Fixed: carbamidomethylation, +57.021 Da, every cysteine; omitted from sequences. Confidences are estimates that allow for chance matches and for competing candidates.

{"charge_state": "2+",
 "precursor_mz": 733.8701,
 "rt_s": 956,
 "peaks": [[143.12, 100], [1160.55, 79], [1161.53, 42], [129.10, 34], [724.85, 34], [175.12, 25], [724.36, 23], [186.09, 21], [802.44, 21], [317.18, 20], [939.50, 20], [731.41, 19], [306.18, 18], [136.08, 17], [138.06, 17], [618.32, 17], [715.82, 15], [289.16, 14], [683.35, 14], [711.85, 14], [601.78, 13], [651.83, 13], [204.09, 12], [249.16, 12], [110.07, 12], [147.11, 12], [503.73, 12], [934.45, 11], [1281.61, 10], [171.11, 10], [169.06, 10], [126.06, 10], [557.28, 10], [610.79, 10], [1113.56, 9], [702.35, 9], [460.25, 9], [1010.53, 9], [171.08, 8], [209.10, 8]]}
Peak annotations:
175.12 y1+
460.25 y4+
618.32 y6+
731.41 y7+
802.44 y8+
939.50 y9+
1010.53 y10+
683.35 y13++
171.11 a2+
724.85 precursor-H2O++
110.07 Imm-H
Suggested sequence: TPEEAHALSAPTSR
Posterior probability: 99%
Close rivals: -
Molecular formula: C61H99N19O23
Theoretical neutral mass: 1465.7161 Da
Share of listed intensity explained: 24%
Bonds covered: 8 of 13
Observed mass: 1465.726 Da

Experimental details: Sample from Homo sapiens. The sample: material: kidney biopsy, formalin-fixed paraffin-embedded; clinical group: focal segmental glomerulosclerosis (children). The protease used was trypsin. Measured on Q Exactive HF (HCD).